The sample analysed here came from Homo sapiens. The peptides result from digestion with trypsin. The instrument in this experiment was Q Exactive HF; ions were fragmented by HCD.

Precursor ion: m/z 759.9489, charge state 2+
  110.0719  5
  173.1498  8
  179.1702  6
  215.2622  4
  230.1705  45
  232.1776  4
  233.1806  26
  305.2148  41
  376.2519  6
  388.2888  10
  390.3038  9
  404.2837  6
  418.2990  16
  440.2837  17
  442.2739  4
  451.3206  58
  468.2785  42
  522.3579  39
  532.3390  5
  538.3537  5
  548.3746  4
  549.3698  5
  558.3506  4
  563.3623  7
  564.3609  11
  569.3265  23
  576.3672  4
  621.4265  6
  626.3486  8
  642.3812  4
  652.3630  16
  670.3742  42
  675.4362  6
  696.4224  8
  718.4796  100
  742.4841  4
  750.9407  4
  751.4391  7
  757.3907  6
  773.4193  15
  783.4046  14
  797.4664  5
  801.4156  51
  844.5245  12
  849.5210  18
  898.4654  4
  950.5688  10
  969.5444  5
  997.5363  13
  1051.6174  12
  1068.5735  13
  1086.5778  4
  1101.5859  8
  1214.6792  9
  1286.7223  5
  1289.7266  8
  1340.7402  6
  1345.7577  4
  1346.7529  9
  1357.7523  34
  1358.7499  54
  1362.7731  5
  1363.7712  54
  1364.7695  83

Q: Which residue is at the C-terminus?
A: Residue: lysine (K).

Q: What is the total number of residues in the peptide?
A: It contains 8 residues.

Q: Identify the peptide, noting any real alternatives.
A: (+304.21)-YTTMPVAK(+304.21)
ID confidence: 0.99

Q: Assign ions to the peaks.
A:
ion	m/z
cleaved tag	305.2148
a(1)	440.2837
y(1)	451.3206
b(1)	468.2785
y(2)	522.3579
b(2)	569.3265
y(3)	621.4265
a(3)	642.3812
b(3)-H2O	652.3630
b(3)	670.3742
y(4)	718.4796
p-H2O++	750.9407
p-NH3++	751.4391
a(4)	773.4193
b(4)-H2O	783.4046
b(4)	801.4156
y(5)	849.5210
b(5)	898.4654
y(6)	950.5688
a(6)	969.5444
b(6)	997.5363
y(7)	1051.6174
b(7)	1068.5735

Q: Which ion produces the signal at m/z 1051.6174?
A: m/z 1051.6174: y(7), the last 7 residues (TTMPVAK), charge 1+.

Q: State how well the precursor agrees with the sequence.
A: The computed m/z is 759.9459; the error is therefore +3.9 ppm.

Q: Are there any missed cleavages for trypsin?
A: None.